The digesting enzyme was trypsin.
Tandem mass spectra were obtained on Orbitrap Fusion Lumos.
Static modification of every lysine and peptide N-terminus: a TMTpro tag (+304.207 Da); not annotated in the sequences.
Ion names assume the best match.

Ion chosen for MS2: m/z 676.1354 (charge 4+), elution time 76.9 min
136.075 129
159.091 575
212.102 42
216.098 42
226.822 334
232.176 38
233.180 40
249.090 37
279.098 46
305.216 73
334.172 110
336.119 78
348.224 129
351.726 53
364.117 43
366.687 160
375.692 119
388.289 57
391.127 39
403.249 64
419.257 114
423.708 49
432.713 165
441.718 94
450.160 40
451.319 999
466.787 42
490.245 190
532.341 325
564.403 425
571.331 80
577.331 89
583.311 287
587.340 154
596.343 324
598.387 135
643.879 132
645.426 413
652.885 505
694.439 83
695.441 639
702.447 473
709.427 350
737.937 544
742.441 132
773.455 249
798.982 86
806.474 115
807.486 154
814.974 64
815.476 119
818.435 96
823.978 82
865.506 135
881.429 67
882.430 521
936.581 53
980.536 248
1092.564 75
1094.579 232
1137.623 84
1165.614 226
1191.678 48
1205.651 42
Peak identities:
- tag ion, 305.216
- internal TM[Oxidation]D, 364.117
- internal M[Oxidation]DQ, 391.127
- y1, 451.319
- b5^2, 466.787
- y2, 564.403
- b8-H2O^2, 587.340
- b8^2, 596.343
- b9-H2O^2, 643.879
- b9^2, 652.885
- b10^2, 709.427
- b11^2, 737.937
- b12^2, 773.455
- y4, 807.486
- b13-H2O^2, 814.974
- b4-H2O, 815.476
- b13^2, 823.978
- b14-H2O^2, 865.506
- b8, 1191.678
Proposed sequence: RQPFVASTLLGATTM[Oxidation]DQLK
Confidence in the match: high, 99%
Runners-up: none in contention
Intensity explained: 38% | Cleavages seen: 10 of 18 | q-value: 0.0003 | Measured neutral mass: 2700.512 Da | Order not fixed by the main ion series: R1-V5, A6-T8, T14-M15, D16-Q17